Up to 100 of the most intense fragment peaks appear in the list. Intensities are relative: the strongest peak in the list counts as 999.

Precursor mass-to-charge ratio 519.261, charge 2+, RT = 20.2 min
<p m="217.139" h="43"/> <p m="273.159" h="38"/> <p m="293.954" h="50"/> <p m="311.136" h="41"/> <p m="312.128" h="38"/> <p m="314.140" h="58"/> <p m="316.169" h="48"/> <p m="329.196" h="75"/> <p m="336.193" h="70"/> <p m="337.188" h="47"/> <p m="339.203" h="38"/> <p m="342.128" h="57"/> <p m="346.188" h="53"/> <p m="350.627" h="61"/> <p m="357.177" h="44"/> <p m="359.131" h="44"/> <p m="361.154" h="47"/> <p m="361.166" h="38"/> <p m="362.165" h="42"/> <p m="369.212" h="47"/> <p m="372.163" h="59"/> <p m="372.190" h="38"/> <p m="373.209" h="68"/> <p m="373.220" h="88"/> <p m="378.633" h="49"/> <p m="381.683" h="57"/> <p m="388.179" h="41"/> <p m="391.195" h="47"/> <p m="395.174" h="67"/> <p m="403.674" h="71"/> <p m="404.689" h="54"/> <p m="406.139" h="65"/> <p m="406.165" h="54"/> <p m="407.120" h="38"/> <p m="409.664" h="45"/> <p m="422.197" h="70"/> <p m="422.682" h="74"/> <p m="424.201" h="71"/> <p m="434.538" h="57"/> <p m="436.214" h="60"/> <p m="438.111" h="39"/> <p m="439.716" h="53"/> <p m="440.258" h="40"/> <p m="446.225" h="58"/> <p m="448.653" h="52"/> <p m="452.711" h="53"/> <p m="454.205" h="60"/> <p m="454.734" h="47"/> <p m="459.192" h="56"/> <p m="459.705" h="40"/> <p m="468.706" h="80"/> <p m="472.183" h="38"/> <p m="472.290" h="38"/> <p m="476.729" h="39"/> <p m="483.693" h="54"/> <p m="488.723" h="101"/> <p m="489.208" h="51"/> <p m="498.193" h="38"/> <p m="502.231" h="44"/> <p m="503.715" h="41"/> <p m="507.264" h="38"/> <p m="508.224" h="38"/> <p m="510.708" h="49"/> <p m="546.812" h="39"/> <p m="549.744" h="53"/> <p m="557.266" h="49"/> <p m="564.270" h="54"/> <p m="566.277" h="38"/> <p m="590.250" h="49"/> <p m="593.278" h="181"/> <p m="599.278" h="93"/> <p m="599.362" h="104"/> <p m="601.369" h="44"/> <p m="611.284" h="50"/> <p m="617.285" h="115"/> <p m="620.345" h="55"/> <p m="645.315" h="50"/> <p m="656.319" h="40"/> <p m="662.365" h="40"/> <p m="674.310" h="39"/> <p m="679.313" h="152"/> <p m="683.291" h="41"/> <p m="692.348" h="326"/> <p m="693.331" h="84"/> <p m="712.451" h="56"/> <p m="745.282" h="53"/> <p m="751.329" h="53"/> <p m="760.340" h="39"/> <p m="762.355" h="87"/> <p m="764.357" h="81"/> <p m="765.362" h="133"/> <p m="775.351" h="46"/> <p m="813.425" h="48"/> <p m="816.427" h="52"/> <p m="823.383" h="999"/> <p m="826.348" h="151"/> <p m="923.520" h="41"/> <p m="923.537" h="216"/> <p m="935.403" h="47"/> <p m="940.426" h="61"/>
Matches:
#1 TLMVEETSK (0.90)
PTMs: none; Theoretical neutral mass: 1036.5111 Da; Matched intensity: 22%; Bond coverage: 3 of 8; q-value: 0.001; From protein: MerR-family transcriptional regulator (CCNA_01840, A0A0H3C8X6); Residues: 463-471; Protein's organism: Caulobacter vibrioides; Measured neutral mass: 1036.507 Da
Peak labels:
- 593.278: y5
- 692.348: y6
- 823.383: y7
- 446.225: y4-18

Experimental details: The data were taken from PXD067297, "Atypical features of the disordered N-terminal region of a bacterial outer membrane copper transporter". In terms of species, the sample is from Caulobacter vibrioides NA1000. Conditions of this sample: strain: NA1000; medium: PYE. Proteins were cut into peptides with trypsin. Tandem mass spectra were obtained on timsTOF Pro.